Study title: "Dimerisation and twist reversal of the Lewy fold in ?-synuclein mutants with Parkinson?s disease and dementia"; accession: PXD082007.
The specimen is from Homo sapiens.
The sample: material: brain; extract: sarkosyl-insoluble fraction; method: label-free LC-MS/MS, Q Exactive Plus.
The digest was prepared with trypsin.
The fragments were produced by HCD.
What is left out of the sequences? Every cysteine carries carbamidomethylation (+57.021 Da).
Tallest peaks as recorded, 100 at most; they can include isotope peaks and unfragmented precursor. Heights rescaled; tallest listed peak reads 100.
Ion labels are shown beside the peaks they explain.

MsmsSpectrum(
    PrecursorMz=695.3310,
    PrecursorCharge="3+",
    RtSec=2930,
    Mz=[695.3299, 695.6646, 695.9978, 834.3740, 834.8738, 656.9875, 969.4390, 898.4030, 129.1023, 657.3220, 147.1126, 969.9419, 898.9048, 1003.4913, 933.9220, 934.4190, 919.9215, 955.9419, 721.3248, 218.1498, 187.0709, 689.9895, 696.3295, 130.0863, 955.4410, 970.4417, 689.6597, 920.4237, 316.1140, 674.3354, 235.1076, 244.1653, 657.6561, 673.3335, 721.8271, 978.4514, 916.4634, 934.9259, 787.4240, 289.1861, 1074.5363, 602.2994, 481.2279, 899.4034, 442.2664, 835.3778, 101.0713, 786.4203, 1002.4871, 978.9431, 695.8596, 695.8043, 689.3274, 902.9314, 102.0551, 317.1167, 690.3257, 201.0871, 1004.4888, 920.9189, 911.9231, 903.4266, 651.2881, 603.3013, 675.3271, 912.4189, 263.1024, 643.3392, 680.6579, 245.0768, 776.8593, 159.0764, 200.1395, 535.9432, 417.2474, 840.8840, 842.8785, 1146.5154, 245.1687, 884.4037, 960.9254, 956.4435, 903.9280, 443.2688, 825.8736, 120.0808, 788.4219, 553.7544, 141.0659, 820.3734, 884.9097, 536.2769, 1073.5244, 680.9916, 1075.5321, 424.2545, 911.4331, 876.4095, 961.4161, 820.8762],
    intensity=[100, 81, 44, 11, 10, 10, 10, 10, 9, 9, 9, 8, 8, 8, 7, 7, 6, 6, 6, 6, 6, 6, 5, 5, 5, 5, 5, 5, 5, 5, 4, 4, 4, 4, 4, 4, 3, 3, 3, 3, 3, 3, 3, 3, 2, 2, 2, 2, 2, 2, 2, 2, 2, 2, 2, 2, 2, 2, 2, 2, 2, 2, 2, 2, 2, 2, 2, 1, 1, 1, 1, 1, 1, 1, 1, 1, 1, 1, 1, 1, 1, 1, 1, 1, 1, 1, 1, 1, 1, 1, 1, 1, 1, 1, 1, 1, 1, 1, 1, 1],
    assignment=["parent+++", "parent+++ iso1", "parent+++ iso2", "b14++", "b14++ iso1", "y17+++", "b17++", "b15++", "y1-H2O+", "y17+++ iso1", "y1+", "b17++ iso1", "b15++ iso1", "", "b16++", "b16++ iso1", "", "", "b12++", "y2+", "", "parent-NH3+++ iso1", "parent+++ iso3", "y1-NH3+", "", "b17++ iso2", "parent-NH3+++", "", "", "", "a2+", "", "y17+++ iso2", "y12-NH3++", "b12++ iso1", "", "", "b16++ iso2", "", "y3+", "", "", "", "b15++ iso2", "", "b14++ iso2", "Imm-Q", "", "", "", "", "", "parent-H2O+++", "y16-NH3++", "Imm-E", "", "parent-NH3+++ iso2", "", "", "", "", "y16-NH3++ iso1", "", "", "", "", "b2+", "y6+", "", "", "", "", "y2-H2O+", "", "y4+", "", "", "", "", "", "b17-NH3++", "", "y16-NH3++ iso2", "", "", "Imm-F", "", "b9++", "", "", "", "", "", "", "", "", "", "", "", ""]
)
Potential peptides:
- DFSESRNNRFSTPEQAAK [99%]
PTMs: none | Formula: C87H134N28O32 | Monoisotopic mass: 2082.9719 Da | Precursor error: -0.3 ppm | Share of listed intensity explained: 77% | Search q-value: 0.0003 | Organism: Homo sapiens | Measured neutral mass: 2082.971 Da | Order not fixed by the main ion series: S3-R9, F10-T12, P13-E14
Likely co-fragmented peptide: ADEASELACPTPK/2 at m/z 694.82, with 187.0709 = b2+, 244.1653 = y2+, 316.1140 = b3+, 442.2664 = y4+, 602.2994 = y5+, 786.4203 = y7+, 1002.4871 = y9+, 1073.5244 = y10+